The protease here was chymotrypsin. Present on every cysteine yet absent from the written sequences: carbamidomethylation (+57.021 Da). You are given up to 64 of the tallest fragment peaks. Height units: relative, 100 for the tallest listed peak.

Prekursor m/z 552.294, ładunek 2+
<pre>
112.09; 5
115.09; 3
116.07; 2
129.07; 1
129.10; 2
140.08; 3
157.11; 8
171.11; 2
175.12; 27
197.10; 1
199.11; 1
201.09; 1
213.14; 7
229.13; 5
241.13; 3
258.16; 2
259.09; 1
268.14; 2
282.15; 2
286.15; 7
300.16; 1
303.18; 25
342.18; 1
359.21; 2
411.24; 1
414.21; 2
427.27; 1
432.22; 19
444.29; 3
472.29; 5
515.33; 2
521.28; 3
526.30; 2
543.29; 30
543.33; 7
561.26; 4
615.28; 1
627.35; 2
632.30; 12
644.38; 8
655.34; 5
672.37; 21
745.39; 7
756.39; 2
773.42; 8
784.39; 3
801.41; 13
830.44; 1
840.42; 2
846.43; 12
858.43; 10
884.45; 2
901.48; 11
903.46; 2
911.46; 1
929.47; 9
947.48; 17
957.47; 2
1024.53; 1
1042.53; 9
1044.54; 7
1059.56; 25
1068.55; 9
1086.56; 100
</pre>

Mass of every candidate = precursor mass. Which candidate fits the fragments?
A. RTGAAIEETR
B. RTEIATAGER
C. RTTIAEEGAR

Option C: RTTIAEEGAR. Ion types: b and y; matched: 6 for A, 8 for B and 16 for C.

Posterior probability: 0.99
Peak labels: 112.09 Imm-R-NH3, 129.07 int GA, 157.11 y1-H2O+, 175.12 y1+, 201.09 int AE, 229.13 y2-NH3+, 241.13 b2-NH3+, 258.16 b2+, 259.09 int EE, 286.15 y3-NH3+, 303.18 y3+, 342.18 b3-NH3+, 359.21 b3+, 414.21 y4-H2O+, 432.22 y4+, 444.29 a4+, 472.29 b4+, 515.33 a5+, 526.30 b5-NH3+, 543.29 p-H2O++, 543.33 b5+, 561.26 y5+, 615.28 y6-NH3+, 632.30 y6+, 644.38 a6+, 655.34 b6-NH3+, 672.37 b6+, 745.39 y7+, 773.42 a7+, 784.39 b7-NH3+, 801.41 b7+, 830.44 a8+, 840.42 b8-H2O+, 846.43 y8+, 858.43 b8+, 901.48 a9+, 911.46 b9-H2O+, 929.47 b9+, 947.48 y9+